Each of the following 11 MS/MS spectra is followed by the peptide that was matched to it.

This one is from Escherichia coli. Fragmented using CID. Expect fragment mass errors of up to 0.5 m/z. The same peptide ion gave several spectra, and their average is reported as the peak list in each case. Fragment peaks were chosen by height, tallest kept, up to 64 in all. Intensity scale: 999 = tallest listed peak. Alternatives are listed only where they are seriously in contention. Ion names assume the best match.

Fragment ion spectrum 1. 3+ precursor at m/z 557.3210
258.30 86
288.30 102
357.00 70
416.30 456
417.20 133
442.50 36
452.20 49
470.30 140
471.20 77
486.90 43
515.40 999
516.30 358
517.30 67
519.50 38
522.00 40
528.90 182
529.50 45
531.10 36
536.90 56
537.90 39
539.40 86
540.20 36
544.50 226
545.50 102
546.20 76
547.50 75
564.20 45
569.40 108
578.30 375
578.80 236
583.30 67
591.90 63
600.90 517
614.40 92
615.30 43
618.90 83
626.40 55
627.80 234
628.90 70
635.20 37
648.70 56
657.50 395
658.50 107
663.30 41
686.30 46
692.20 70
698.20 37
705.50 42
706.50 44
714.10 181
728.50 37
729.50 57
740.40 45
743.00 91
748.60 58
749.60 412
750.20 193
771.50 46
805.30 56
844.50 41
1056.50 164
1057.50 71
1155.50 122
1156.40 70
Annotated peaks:
  258.30 y4++
  288.30 y2+
  416.30 y3+
  417.20 y3+ isotope
  452.20 b5-H2O+
  470.30 b5+
  486.90 y8++
  515.40 y4+
  516.30 y4+ isotope
  528.90 b10++
  544.50 y9++
  569.40 b11-H2O++
  578.30 b11++
  583.30 b6+
  600.90 y10++
  614.40 y5+
  615.30 y5+ isotope
  618.90 b12-H2O++
  627.80 b12++
  657.50 y11++
  714.10 y12++
  729.50 y6+
  748.60 b14++
  749.60 y13++
  844.50 y7+
  1056.50 b10+
  1057.50 b10+ isotope
  1155.50 b11+
  1156.40 b11+ isotope
Candidates:
  ATALILDKDDVVQLR: 99%

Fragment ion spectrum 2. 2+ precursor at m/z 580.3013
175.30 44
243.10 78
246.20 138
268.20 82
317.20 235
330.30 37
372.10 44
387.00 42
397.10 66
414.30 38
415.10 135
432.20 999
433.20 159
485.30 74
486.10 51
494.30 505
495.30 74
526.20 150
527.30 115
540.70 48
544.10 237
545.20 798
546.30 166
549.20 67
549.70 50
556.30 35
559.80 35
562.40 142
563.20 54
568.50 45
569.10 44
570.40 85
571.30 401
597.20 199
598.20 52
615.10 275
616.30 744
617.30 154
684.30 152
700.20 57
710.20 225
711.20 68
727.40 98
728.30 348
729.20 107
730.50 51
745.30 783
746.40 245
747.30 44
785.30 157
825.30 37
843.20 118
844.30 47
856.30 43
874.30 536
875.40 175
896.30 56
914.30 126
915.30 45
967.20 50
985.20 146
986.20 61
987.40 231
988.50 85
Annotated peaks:
  246.20 y2+
  268.20 b3-H2O+
  317.20 y3+
  387.00 a4+
  397.10 b4-H2O+
  415.10 b4+
  432.20 y4+
  433.20 y4+ isotope
  494.30 y9++
  526.20 b5-H2O+
  544.10 b5+
  545.20 y5+
  546.30 y5+ isotope
  571.30 prec-H2O++
  597.20 b6-H2O+
  615.10 b6+
  616.30 y6+
  617.30 y6+ isotope
  710.20 b7-H2O+
  711.20 b7-H2O+ isotope
  728.30 b7+
  729.20 b7+ isotope
  745.30 y7+
  746.40 y7+ isotope
  825.30 b8-H2O+
  843.20 b8+
  844.30 b8+ isotope
  856.30 y8-H2O+
  874.30 y8+
  875.40 y8+ isotope
  896.30 b9-H2O+
  914.30 b9+
  915.30 b9+ isotope
  985.20 b10+
  986.20 b10+ isotope
  987.40 y9+
  988.50 y9+ isotope
Candidates:
  ATLEEAIDAAR: 99%

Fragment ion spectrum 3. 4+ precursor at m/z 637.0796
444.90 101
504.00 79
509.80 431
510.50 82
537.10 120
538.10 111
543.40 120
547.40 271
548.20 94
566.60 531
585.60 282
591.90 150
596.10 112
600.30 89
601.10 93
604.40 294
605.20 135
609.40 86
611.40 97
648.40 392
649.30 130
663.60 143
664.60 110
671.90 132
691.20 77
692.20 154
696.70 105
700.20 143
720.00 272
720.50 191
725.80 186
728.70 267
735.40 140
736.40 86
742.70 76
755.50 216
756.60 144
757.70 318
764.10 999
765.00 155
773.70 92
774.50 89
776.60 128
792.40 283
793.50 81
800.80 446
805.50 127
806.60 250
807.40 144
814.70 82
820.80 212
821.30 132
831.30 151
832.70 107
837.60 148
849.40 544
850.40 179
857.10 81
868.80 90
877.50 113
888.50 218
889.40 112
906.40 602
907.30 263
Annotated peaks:
  648.40 y6+
  649.30 y6+ isotope
  671.90 b13++
  728.70 b14++
  735.40 y7+
  736.40 y7+ isotope
  764.10 b15++
  792.40 y8+
  793.50 y8+ isotope
  814.70 y17++
  849.40 y9+
  850.40 y9+ isotope
  877.50 b18++
  906.40 y10+
  907.30 y10+ isotope
Candidates:
  GAELANSFKPDVIIALGGGSPM[Oxidation]DAAK: 99%

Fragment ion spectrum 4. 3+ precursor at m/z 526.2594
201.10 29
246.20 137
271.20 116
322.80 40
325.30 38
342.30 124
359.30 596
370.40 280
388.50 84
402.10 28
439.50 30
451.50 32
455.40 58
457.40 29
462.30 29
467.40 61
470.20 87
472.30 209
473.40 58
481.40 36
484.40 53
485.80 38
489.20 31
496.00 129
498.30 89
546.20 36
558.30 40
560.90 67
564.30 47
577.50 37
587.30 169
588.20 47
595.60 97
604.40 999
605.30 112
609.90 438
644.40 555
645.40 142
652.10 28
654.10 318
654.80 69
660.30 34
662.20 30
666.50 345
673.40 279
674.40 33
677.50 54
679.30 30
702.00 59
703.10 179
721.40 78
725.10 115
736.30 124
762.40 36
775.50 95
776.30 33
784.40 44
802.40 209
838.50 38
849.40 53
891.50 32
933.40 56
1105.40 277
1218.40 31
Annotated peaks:
  246.20 y2+
  271.20 b4+
  322.80 y6++
  342.30 y3-NH3+ or a5+
  359.30 y3+
  388.50 y7++
  455.40 y4-NH3+
  457.40 b6+
  467.40 b10++
  472.30 y4+
  473.40 y4+ isotope
  496.00 b11++
  558.30 b7+
  560.90 y10++
  587.30 y5+
  588.20 y5+ isotope
  604.40 y11++
  609.90 b13++
  644.40 y6+
  645.40 y6+ isotope
  654.10 y12++
  666.50 b14++
  673.40 b8+
  674.40 b8+ isotope
  702.00 b15++
  725.10 y14++
  775.50 y7+
  784.40 b9-H2O+
  802.40 b9+
  933.40 b10+
  1105.40 b12+
Candidates:
  GAAAVSTDEMGDIIAR: 99%

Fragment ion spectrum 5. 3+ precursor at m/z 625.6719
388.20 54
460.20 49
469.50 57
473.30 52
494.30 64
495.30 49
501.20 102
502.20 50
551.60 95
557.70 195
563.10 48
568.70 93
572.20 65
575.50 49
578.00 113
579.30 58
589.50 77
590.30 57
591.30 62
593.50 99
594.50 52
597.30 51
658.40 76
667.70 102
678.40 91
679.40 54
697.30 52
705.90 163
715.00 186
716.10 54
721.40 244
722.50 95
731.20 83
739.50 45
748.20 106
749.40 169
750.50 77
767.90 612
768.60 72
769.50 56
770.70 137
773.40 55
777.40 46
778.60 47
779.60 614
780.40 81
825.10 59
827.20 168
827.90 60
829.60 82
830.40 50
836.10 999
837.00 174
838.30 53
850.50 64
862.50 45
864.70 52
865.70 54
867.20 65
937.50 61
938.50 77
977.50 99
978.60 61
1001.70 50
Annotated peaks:
  494.30 y4+
  557.70 y15+++
  578.00 b11++
  658.40 y12++
  697.30 b6+
  705.90 y13-H2O++
  715.00 y13++
  721.40 y6+
  722.50 y6+ isotope
  748.20 b14++
  779.60 y14++
  827.20 y15-H2O++
  829.60 b15++
  836.10 y15++
  850.50 y7+
  937.50 y8+
  938.50 b9+
Candidates:
  GFIELHIGASEINLYAK: 99%

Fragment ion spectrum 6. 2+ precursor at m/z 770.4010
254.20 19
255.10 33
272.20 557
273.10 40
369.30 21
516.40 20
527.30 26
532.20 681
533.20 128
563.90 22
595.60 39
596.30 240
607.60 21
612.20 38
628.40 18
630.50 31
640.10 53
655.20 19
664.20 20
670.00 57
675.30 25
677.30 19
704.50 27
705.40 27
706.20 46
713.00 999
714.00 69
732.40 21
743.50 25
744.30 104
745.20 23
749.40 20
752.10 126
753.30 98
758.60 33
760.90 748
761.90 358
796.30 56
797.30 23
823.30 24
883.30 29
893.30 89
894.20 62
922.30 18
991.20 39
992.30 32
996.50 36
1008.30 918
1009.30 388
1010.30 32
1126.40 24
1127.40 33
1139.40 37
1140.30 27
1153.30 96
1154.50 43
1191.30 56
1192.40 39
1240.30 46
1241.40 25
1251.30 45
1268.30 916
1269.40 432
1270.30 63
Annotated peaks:
  272.20 y2+ or a3+
  532.20 y4+
  533.20 y4+ isotope
  640.10 b6+
  713.00 y12++
  744.30 y6+
  745.20 y6+ isotope
  760.90 prec-H2O++
  796.30 b7+
  797.30 b7+ isotope
  883.30 y7-NH3+
  893.30 b8+
  894.20 b8+ isotope
  991.20 b9-NH3+
  1008.30 b9+
  1009.30 b9+ isotope
  1126.40 y9+
  1139.40 b10+
  1140.30 b10+ isotope
  1251.30 b11-NH3+
  1268.30 b11+
  1269.40 b11+ isotope
Candidates:
  DALNILRPDMEPR: 99%

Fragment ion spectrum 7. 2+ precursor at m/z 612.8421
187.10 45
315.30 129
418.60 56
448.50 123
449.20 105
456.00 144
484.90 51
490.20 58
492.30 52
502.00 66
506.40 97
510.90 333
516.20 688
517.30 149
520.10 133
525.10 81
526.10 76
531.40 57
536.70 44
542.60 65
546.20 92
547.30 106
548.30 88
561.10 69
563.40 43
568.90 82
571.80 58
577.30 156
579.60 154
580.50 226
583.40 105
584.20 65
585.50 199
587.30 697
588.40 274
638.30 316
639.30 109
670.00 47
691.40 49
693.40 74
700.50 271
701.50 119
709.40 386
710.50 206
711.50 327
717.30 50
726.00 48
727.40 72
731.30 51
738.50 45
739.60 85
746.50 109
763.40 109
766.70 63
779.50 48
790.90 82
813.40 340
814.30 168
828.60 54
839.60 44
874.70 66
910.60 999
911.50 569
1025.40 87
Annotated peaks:
  187.10 b2+
  315.30 b3+
  456.00 y8++
  516.20 y4+
  517.30 y4+ isotope
  520.10 y9++
  525.10 b5+
  587.30 y5+
  588.40 y5+ isotope
  638.30 b6+
  639.30 b6+ isotope
  691.40 b7-H2O+
  700.50 y6+
  701.50 y6+ isotope
  709.40 b7+
  710.50 b7+ isotope
  813.40 y7+
  814.30 y7+ isotope
  910.60 y8+
  911.50 y8+ isotope
Candidates:
  GEQPLLAPLMR: 99%

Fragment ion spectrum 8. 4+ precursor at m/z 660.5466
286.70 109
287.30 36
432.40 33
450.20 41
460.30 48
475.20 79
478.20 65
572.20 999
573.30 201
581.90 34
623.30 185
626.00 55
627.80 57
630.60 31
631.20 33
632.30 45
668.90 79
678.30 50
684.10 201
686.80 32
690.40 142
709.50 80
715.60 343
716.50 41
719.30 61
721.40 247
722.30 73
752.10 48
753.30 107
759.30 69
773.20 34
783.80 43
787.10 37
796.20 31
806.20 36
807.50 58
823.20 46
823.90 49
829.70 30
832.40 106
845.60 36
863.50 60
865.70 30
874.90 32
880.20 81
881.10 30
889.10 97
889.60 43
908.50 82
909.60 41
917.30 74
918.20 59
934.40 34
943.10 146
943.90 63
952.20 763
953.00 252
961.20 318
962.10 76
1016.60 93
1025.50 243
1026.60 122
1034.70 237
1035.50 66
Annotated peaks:
  286.70 y5++
  460.30 b5-H2O+
  475.20 y4+
  478.20 b5+
  572.20 y5+
  573.30 y5+ isotope
  623.30 b6-H2O+
  715.60 y19-H2O+++
  719.30 y6+
  721.40 y19+++
  832.40 b15++
  863.50 y8+
  889.10 b16++
  908.50 b17-H2O++
  952.20 b18-H2O++
  961.20 b18++
  1025.50 b19-H2O++
  1034.70 b19++
Candidates:
  GGSYIYSSEEGFRDDIGSFPNGER: 90%

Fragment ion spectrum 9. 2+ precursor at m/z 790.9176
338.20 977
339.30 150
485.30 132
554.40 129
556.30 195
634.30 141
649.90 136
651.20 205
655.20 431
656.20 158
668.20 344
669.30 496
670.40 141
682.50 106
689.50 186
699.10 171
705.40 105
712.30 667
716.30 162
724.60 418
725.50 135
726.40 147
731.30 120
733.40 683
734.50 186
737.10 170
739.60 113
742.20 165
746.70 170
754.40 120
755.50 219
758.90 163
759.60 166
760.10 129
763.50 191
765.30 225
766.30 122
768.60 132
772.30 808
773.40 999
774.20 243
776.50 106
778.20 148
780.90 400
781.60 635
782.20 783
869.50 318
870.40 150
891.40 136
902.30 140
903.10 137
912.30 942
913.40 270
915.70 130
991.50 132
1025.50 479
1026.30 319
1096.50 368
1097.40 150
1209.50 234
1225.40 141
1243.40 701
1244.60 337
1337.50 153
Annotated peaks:
  338.20 y2+
  485.30 b4+
  554.40 y4+
  556.30 b5+
  651.20 b6-H2O+
  655.20 y5+
  656.20 y5+ isotope
  669.30 b6+
  670.40 b6+ isotope
  712.30 y6+
  733.40 y13++
  765.30 b7-NH3+
  766.30 b7-NH3+ isotope
  781.60 prec-H2O++
  869.50 b8+
  870.40 b8+ isotope
  912.30 y8+
  913.40 y8+ isotope
  1025.50 y9+
  1026.30 y9+ isotope
  1096.50 y10+
  1097.40 y10+ isotope
  1209.50 y11+
  1243.40 b12+
  1244.60 b12+ isotope
  1337.50 y12+
Candidates:
  DKQLALISGTTDYR: 99%

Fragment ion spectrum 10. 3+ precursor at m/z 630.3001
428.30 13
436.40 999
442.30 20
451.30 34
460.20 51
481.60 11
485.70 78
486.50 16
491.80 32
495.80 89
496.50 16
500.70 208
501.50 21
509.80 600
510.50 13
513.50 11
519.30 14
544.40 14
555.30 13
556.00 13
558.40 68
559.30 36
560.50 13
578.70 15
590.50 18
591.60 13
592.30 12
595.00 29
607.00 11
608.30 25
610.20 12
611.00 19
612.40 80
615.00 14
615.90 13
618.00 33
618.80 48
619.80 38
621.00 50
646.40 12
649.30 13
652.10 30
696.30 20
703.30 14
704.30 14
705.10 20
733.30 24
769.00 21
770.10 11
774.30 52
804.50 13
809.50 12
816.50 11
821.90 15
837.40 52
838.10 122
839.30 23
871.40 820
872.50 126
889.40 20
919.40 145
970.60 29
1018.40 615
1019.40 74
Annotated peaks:
  436.40 y7++
  460.20 b8++
  485.70 y8++
  500.70 b9-H2O++
  509.80 b9++
  733.30 b7+
  774.30 y6+
  871.40 y7+
  872.50 y7+ isotope
  919.40 b8+
  970.60 y8+
  1018.40 b9+
  1019.40 b9+ isotope
Candidates:
  DTRGDTSWVPPEMIER: 90%

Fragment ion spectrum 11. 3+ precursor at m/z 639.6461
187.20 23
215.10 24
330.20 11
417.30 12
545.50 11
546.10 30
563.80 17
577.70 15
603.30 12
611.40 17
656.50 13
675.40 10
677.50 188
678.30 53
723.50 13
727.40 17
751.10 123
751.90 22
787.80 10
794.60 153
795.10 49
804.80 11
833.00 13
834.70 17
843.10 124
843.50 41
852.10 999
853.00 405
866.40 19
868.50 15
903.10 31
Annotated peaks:
  187.20 a2+
  215.10 b2+
  546.10 b5-H2O+
  677.50 y13++ or b6+
  751.10 y14++
  794.60 y15++
  843.10 y16-H2O++
  852.10 y16++
Candidates:
  DVDSFIDDVALASSPTHK: 90%